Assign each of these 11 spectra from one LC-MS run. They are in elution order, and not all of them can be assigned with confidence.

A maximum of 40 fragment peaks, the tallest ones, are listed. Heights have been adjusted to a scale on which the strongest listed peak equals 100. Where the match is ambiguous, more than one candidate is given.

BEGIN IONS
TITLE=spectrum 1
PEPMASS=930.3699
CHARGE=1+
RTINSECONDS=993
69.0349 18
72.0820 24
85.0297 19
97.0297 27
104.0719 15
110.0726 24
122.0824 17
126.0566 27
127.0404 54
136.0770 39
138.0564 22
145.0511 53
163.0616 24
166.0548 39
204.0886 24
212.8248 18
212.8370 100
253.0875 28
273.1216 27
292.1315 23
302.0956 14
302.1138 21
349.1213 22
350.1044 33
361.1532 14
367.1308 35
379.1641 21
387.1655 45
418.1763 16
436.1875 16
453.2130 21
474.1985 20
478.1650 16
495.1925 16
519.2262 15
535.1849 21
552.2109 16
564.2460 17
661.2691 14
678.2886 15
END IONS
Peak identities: y1 (166.0548) | y2 (253.0875) | y3 (367.1308) | y4 (495.1925) | y5 (552.2109) | b3 (292.1315) | b4 (379.1641) | b5 (436.1875) | b6 (564.2460) | b7 (678.2886) | y3-H2O (349.1213) | y4-NH3 (478.1650) | y5-NH3 (535.1849) | b4-H2O (361.1532) | b5-H2O (418.1763) | b7-NH3 (661.2691) | internal-SGQ (273.1216) | internal-SGQN (387.1655) | immonium Y (136.0770)
Top hit: AGYSGQNSM[Oxidation] (firm, 99%)
Error: +8.3 ppm
Backbone bonds with an ion: 6 of 8
Measured neutral mass: 929.363 Da
Order not shown by the fragments: A1-Y3

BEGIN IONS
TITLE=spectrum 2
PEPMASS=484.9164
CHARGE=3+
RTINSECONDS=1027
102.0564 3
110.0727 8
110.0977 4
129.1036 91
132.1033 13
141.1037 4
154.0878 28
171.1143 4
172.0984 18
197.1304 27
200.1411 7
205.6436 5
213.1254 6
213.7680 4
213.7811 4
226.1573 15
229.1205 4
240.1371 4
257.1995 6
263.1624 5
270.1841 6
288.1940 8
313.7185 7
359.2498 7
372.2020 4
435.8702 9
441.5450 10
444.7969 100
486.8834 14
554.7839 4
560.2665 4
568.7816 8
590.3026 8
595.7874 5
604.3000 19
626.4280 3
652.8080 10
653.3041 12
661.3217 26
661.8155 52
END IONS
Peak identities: y1 (132.1033) | b9++ (568.7816) | b10++ (604.3000) | b11++ (661.3217) | y2-NH3 (229.1205) | b2-H2O (240.1371) | b9-NH3++ (560.2665) | b10-NH3++ (595.7874) | b11-NH3++ (652.8080) | immonium E (102.0564) | immonium H (110.0727) | b11-NH3++ M+1 (653.3041)
Top hit: KEQHEQREAANL (good, 90%)
Error: +10.8 ppm
Backbone bonds with an ion: 3 of 11
Measured neutral mass: 1451.727 Da
Order not shown by the fragments: K1-A9

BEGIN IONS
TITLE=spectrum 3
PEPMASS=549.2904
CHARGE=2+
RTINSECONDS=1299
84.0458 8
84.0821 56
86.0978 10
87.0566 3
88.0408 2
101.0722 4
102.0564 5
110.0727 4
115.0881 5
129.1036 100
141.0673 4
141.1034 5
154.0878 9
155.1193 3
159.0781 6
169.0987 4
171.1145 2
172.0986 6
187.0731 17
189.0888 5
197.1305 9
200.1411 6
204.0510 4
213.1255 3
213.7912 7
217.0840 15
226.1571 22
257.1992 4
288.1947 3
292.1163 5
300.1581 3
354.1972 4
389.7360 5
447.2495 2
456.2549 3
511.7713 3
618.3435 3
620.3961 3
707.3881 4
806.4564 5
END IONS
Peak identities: y3 (292.1163) | y9++ (456.2549) | b2 (187.0731) | b3 (300.1581) | b7 (707.3881) | b7++ (354.1972) | b8 (806.4564) | b9++ (447.2495) | b10++ (511.7713) | b6-H2O (618.3435) | a2 (159.0781) | immonium E-H2O (84.0458) | immonium K-NH3 (84.0821) | immonium L/I (86.0978) | immonium E (102.0564) | immonium H (110.0727)
Top hit: GELAKHAVSEG (firm, 99%)
Error: +13.6 ppm
Backbone bonds with an ion: 6 of 10
Measured neutral mass: 1096.566 Da
Order not shown by the fragments: G1-E2, A4-A7

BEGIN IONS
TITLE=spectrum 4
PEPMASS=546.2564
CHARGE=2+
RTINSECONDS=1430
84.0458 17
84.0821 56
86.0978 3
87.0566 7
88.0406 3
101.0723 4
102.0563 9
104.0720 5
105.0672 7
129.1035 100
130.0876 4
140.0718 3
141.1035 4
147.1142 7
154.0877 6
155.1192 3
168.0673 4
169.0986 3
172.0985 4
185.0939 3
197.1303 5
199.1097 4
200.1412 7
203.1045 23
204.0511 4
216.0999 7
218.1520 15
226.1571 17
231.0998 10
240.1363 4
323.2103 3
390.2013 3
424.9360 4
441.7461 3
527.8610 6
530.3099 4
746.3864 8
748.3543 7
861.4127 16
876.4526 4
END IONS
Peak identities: y4 (530.3099) | y6 (746.3864) | y7 (861.4127) | b2 (231.0998) | a2 (203.1045) | immonium E-H2O (84.0458) | immonium L/I (86.0978) | immonium N (87.0566) | immonium D (88.0406) | immonium Q (101.0723) | immonium E (102.0563)
Top hit: TEDSENQRL (good, 90%)
Error: +8.4 ppm
Backbone bonds with an ion: 3 of 8
Measured neutral mass: 1090.498 Da
Order not shown by the fragments: T1-E2, S4-E5, N6-L9

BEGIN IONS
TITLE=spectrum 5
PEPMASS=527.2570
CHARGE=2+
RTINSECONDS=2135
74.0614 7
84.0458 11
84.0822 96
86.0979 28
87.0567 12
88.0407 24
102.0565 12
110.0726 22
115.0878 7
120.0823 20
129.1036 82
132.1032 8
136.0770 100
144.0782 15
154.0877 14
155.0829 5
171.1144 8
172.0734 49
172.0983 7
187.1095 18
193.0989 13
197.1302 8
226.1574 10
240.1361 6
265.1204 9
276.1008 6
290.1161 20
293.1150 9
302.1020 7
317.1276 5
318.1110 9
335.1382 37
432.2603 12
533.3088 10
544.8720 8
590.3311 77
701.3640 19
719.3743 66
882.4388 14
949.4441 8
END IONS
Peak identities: y1 (132.1032) | y4 (432.2603) | y5 (533.3088) | y6 (590.3311) | y7 (719.3743) | y8 (882.4388) | b2 (172.0734) | b3 (335.1382) | y7-H2O (701.3640) | b3-H2O (317.1276) | b3-NH3 (318.1110) | a1 (87.0567) | a2 (144.0782) | internal-YE-CO (265.1204) | internal-YE (293.1150) | immonium T (74.0614) | immonium E-H2O (84.0458) | immonium L/I (86.0979) | immonium E (102.0565) | immonium Y (136.0770)
Top hit: NGYEGTGRSL (firm, 99%)
Error: +10.2 ppm
Backbone bonds with an ion: 6 of 9
Measured neutral mass: 1052.499 Da
Order not shown by the fragments: N1-G2, G7-S9

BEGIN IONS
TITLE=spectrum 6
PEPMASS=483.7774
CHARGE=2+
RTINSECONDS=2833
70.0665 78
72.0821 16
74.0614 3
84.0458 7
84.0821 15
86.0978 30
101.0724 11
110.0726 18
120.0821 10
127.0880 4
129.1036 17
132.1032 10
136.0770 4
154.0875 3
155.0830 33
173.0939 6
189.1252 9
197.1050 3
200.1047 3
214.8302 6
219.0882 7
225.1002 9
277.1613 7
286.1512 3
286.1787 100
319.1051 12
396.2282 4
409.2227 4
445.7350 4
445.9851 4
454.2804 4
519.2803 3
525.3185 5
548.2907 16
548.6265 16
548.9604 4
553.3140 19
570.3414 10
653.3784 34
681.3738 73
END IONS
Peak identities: y1 (132.1032) | y2 (189.1252) | y3 (286.1787) | b2 (286.1512) | b5 (553.3140) | b5++ (277.1613) | b6 (681.3738) | y4-H2O (396.2282) | b8-H2O++ (409.2227) | a5 (525.3185) | a6 (653.3784) | internal-PG-CO (127.0880) | internal-PG (155.0830) | internal-AQ (200.1047) | immonium P (70.0665) | immonium V (72.0821) | immonium E-H2O (84.0458) | immonium L/I (86.0978) | immonium Q (101.0724)
Top hit: REPVAQPGL (firm, 98%)
Error: +11.2 ppm
Backbone bonds with an ion: 5 of 8
Measured neutral mass: 965.540 Da
Order not shown by the fragments: R1-E2, P3-A5

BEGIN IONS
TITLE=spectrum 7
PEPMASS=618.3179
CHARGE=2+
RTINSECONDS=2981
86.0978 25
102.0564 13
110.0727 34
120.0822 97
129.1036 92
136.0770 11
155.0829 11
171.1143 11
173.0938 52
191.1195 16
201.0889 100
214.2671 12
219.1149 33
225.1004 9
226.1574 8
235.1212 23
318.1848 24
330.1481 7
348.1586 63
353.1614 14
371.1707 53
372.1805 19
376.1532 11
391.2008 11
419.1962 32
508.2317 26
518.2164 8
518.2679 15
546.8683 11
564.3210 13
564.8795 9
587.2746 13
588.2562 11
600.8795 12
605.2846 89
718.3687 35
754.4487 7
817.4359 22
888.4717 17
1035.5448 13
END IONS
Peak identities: y3 (371.1707) | y4 (508.2317) | y5 (605.2846) | y6 (718.3687) | y7 (817.4359) | y8 (888.4717) | y9 (1035.5448) | b2 (201.0889) | b3 (348.1586) | b4 (419.1962) | b5 (518.2679) | y3-H2O (353.1614) | y5-H2O (587.2746) | b3-H2O (330.1481) | a2 (173.0938) | a4 (391.2008) | internal-AV (171.1143) | internal-FA-CO (191.1195) | internal-FA (219.1149) | internal-HS (225.1004) | internal-PH (235.1212) | internal-FAV (318.1848) | internal-PHH (372.1805) | immonium L/I (86.0978) | immonium E (102.0564) | immonium H (110.0727) | immonium F (120.0822)
Top hit: AEFAVLPHHSE-[Amidated] (firm, 99%)
Error: +9.5 ppm
Backbone bonds with an ion: 7 of 10
Measured neutral mass: 1234.621 Da
Order not shown by the fragments: A1-E2, H9-E11

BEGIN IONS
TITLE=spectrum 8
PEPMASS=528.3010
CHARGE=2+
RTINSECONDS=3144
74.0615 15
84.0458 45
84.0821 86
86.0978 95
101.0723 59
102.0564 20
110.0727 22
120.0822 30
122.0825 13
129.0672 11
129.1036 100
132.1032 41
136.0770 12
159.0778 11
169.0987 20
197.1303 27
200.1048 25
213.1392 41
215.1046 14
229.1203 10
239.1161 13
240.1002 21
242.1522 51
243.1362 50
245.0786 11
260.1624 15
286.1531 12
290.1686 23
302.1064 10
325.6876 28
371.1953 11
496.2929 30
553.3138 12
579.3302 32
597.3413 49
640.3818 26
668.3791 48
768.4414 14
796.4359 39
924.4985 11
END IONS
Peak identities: y1 (132.1032) | y2 (260.1624) | b2 (286.1531) | b4 (496.2929) | b5 (597.3413) | b6 (668.3791) | b7 (796.4359) | b8 (924.4985) | y2-H2O (242.1522) | y2-NH3 (243.1362) | y3-NH3 (371.1953) | b5-H2O (579.3302) | b5-H2O++ (290.1686) | b6-H2O++ (325.6876) | a6 (640.3818) | a7 (768.4414) | internal-AQ (200.1048) | immonium T (74.0615) | immonium E-H2O (84.0458) | immonium L/I (86.0978) | immonium Q (101.0723) | immonium E (102.0564)
Top hit: REPLTAQQL (firm, 99%)
Error: +9.8 ppm
Backbone bonds with an ion: 6 of 8
Measured neutral mass: 1054.587 Da
Order not shown by the fragments: R1-E2, P3-L4

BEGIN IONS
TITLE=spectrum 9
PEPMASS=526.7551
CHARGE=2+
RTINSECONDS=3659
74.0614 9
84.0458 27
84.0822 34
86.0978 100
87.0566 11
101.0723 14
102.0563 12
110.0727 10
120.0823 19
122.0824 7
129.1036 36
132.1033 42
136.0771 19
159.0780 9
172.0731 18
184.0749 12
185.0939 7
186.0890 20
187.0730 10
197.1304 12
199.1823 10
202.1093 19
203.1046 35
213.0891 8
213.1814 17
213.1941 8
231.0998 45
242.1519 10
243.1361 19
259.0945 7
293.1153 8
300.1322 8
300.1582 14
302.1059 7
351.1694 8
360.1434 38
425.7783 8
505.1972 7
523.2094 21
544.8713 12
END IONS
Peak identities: y1 (132.1033) | b2 (231.0998) | b3 (360.1434) | b4 (523.2094) | y2-H2O (242.1519) | y2-NH3 (243.1361) | y3-NH3 (300.1582) | b2-H2O (213.0891) | b4-H2O (505.1972) | a1 (74.0614) | a2 (203.1046) | internal-NG (172.0731) | internal-GQ (186.0890) | internal-EE (259.0945) | internal-EY (293.1153) | internal-NGQ (300.1322) | immonium E-H2O (84.0458) | immonium L/I (86.0978) | immonium N (87.0566) | immonium Q (101.0723) | immonium E (102.0563) | immonium Y (136.0771)
Top hit: TEEYVNGQL (firm, 99%)
Error: +12.8 ppm
Backbone bonds with an ion: 4 of 8
Measured neutral mass: 1051.496 Da
Order not shown by the fragments: T1-E2, V5-Q8

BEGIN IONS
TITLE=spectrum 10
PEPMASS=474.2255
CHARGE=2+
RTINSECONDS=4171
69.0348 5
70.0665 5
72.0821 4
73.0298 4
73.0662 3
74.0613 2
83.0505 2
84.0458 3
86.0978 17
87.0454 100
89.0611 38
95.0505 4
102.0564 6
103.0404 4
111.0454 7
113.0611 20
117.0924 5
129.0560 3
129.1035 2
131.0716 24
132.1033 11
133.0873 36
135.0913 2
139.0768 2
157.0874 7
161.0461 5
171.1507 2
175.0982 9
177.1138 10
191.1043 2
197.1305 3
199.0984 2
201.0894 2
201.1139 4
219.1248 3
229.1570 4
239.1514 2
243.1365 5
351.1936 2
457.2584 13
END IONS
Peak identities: y1 (132.1033) | y2-H2O (243.1365) | immonium E-H2O (84.0458) | immonium L/I (86.0978) | immonium E (102.0564)
Top hit: NEDGSLAEL (tentative, 60%) or anything else (tentative, 40%)
Measured neutral mass: 946.436 Da

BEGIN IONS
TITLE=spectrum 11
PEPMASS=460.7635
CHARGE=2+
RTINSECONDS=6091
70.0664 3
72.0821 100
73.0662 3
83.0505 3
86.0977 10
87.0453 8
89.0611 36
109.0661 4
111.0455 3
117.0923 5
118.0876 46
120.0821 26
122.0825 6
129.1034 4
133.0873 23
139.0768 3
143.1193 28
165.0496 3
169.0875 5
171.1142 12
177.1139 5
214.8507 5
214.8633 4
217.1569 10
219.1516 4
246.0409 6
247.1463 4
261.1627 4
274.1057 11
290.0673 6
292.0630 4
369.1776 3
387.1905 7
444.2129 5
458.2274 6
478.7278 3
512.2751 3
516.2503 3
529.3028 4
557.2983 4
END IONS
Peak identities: y1 (118.0876) | y2 (217.1569) | b2 (171.1142) | b5 (444.2129) | b6 (557.2983) | a2 (143.1193) | a6 (529.3028) | internal-FV-CO (219.1516) | internal-FV (247.1463) | internal-IF (261.1627) | internal-SGE (274.1057) | internal-SGEI (387.1905) | immonium V (72.0821) | immonium L/I (86.0977) | immonium F (120.0821)
Top hit: AVSGEIFVV (firm, 99%)
Error: +11.9 ppm
Backbone bonds with an ion: 5 of 8
Measured neutral mass: 919.512 Da
Order not shown by the fragments: A1-V2, S3-E5

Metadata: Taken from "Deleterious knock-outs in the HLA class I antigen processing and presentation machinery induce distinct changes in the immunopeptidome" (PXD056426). The sample was taken from Homo sapiens. The study examines how knocking out single genes of the HLA class I antigen processing and presentation machinery (B2M, TAP1, TAP2, TAPBP, IRF2, PDIA3, ERAP1, GANAB, SPPL3, CANX, CALR) in isogenic HAP1 cells changes the presented immunopeptidome compared with wild type cells. Three biological replicates per clone were immunoprecipitated for HLA-I peptides and measured by DDA and DIA, alongside shotgun proteomics. Sample details: strain: HAP1; material: cultured cells; extract: HLA class I immunopeptides (W6/32 immunoprecipitation). No protease digestion was performed before the peptides were measured. Measured on Q Exactive HF (HCD).